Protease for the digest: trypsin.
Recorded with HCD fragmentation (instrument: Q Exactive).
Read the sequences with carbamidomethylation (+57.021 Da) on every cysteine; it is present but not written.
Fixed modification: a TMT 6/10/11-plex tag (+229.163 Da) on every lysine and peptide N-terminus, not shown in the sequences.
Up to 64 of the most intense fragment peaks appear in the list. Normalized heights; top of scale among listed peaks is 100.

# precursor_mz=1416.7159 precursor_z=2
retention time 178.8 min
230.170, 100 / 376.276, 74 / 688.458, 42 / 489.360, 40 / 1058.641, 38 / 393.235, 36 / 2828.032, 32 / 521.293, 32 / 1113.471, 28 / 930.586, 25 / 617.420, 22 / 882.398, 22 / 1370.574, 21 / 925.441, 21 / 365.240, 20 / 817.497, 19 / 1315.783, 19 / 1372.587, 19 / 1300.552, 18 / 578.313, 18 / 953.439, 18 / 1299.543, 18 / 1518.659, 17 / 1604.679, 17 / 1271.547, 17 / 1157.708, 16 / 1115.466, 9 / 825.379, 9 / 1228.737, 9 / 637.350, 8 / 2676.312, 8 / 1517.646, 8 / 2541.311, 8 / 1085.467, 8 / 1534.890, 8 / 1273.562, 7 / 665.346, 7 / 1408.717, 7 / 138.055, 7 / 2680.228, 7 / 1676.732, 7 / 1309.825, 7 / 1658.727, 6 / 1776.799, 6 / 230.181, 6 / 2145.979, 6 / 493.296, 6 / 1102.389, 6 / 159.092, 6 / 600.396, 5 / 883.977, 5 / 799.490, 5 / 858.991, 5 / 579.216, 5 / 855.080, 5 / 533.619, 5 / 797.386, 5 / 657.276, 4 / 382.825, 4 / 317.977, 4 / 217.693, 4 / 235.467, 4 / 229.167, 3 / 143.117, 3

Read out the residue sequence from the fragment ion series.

The precursor, m/z 1416.7159 with charge state 2+, has neutral mass 2831.417 Da.

We read the y series from the C-terminus, starting from water plus a proton (19.018):
y1 376.276: +357.258 = K(+229.16)
y2 489.360: +113.084 = L/I
y3 617.420: +128.060 = Q
y4 688.458: +71.038 = A
y5 817.497: +129.039 = E
y6 930.586: +113.089 = L/I
y ion 1058.641: +128.055 = a gap, perhaps Q, or A + G
y ion 1157.708: +99.067 = V
y ion 1228.737: +71.029 = A
y ion 1315.783: +87.046 = S
Subtracting the last y ion from MH+: 1516.64 = a gap of unknown composition

b ladder (N-terminus first), start = proton (1.007):
b1 393.235: +392.228 = Y with the terminal +229.16
b2 521.293: +128.058 = Q
b3 578.313: +57.020 = G
b4 665.346: +87.033 = S
b5 825.379: +160.033 = C(+57.02)
b6 882.398: +57.019 = G
b7 953.439: +71.041 = A
b8 1113.471: +160.032 = C(+57.02)
b9 1299.543: +186.072 = W
b10 1370.574: +71.031 = A
b11 1517.646: +147.072 = F
b12 1604.679: +87.033 = S

Result: YQGSCGACWAFSAV<gap 128.055>LEAQLK, incomplete where a mass is shown. L stands for leucine or isoleucine, which have the same mass.

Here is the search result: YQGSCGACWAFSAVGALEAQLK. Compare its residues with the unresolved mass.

GA weighs 128.059, for the gap of 128.055.
Peptide mass: 2831.414 Da (calculated).

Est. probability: 0.99
Interpreted peaks:
ion	m/z
imm. W	159.092
tag ion	230.170
a1	365.240
y1	376.276
b1	393.235
y2	489.360
a2	493.296
b2	521.293
b3	578.313
y3-NH3	600.396
y3	617.420
a4	637.350
b4	665.346
y4	688.458
a5	797.386
y5-H2O	799.490
y5	817.497
b5	825.379
b6	882.398
a7	925.441
y6	930.586
b7	953.439
y8	1058.641
a8	1085.467
b8	1113.471
y9	1157.708
y10	1228.737
a9	1271.547
b9	1299.543
b9 isotope	1300.552
y11	1315.783
b10	1370.574
b11	1517.646
b12	1604.679